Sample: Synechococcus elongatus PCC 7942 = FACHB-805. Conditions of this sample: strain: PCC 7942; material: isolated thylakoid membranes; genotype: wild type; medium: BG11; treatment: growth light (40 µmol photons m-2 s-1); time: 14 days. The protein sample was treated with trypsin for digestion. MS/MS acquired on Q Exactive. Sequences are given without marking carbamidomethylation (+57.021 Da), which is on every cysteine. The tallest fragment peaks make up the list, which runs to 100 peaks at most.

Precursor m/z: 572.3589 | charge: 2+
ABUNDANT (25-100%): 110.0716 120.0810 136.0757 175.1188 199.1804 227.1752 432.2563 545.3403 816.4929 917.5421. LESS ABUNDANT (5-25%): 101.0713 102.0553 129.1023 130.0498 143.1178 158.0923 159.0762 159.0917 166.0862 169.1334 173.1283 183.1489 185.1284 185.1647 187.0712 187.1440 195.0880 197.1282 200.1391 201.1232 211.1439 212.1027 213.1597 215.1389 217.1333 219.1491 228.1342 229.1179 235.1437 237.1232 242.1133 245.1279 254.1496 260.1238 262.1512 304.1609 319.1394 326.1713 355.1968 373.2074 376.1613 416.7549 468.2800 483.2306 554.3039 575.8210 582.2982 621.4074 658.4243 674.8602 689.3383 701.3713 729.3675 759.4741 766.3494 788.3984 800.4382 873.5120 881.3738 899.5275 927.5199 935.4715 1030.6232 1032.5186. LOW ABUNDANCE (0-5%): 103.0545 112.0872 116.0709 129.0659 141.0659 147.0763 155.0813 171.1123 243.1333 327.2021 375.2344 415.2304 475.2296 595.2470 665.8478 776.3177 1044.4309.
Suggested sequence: ILTGTILGISR (confidence 0.99)
Formula: C51H94N14O15
Calculated monoisotopic mass: 1142.7023 Da
Mass error: +0.8 ppm
Share of listed intensity explained: 39%
Bond coverage: 10 of 10
Precursor neutral mass: 1142.703 Da
Order not shown by the fragments: none
Annotated peaks:
112.09: imm. R-NH3
158.09: y(1)-NH3
175.12: y(1)
199.18: a(2)
227.18: b(2)
242.11: internal TGT-H2O
260.12: internal TGT
262.15: y(2)
373.21: internal LTGT
375.23: y(3)
415.23: y(4)-NH3
432.26: y(4)
468.28: b(5)-H2O
545.34: y(5)
658.42: y(6)
759.47: y(7)
816.49: y(8)
899.53: y(9)-H2O
917.54: y(9)
1030.62: y(10)